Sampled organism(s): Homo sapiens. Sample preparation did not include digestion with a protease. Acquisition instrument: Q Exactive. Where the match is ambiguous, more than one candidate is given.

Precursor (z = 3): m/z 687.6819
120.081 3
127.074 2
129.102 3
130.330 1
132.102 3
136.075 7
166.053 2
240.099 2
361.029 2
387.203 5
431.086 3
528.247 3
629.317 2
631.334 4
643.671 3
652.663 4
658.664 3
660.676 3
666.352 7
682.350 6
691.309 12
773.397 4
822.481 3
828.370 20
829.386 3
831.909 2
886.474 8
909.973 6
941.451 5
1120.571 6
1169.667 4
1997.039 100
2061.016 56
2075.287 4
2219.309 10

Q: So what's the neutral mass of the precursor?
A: The expression (m/z − 1.00728) × 3 evaluates to 2060.024 Da.

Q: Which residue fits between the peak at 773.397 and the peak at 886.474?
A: The step is 113.077; leucine or isoleucine (L/I) has residue mass 113.084 and matches it.

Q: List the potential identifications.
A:
#1 DAARLVM[Oxidation]LYALHYERHS, 99%

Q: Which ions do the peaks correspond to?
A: 528.25 = y4 | 691.31 = y5 | 828.37 = y6 | 941.45 = y7 | 773.40 = b7 | 387.20 = b7^2 | 886.47 = b8 | 1120.57 = b10 | 831.91 = b14^2 | 909.97 = b15^2 | 240.10 = b3-H2O | 822.48 = b8-CH4SO | 2061.02 = precursor | 136.08 = Y immonium

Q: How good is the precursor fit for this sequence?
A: Calc. m/z 687.6827, error -1.1 ppm.